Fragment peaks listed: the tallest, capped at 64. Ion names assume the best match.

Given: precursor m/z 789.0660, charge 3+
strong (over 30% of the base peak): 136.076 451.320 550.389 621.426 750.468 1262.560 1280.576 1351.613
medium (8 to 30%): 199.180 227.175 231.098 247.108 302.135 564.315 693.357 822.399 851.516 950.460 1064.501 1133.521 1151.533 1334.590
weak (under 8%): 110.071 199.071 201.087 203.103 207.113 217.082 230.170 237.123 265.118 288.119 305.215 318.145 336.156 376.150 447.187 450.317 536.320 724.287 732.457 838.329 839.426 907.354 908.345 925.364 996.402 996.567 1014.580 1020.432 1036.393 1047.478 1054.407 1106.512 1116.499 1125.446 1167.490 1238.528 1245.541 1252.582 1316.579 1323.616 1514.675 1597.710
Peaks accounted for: 451.32: y1 | 550.39: y2 | 621.43: y3 | 1351.61: b12 | 136.08: Imm-Y | 1280.58: b11 | 750.47: y4 | 1262.56: b11-H2O | 851.52: y5 | 1064.50: b9 | 1133.52: b10-H2O | 950.46: b8 | 1151.53: b10 | 822.40: b7 | 1334.59: b12-NH3 | 693.36: b6 | 199.18: a2 | 231.10: int TE | 302.14: int TEA | 247.11: int YT-H2O | 564.32: b5 | 227.18: b2 | 318.15: int AYT-H2O | 1514.68: b13 | 1014.58: y6 | 732.46: y4-H2O | 1252.58: a11 | 536.32: a5 | 265.12: int YT | 203.10: int TE-CO | 217.08: int SE | 996.57: y6-H2O | 1047.48: b9-NH3 | 305.22: whole tag | 201.09: int EA | 288.12: int SEA | 199.07: int SE-H2O | 237.12: int YT-CO | 110.07: Imm-H | 1597.71: b14-H2O | 1323.62: a12 | 336.16: int AYT
Shortlist:
1. LLEAHEEQNSEAYTEAVK(tmtpro)	99%
Mods: a TMTpro tag on K18; Theoretical neutral mass: 2364.1770 Da; Mass error: -0.3 ppm; Cleavages seen: 14 of 17; Measured neutral mass: 2364.176 Da

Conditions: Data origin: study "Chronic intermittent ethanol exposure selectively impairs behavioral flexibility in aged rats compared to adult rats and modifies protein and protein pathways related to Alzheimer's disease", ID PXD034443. The material is from Rattus norvegicus. Sample conditions: material: hippocampus; time: young adult (8 weeks old at start); tmt mix: ethanol gavage and water gavage rats; fraction: 5. Digestion protease: trypsin. The measurements were made on Q Exactive HF.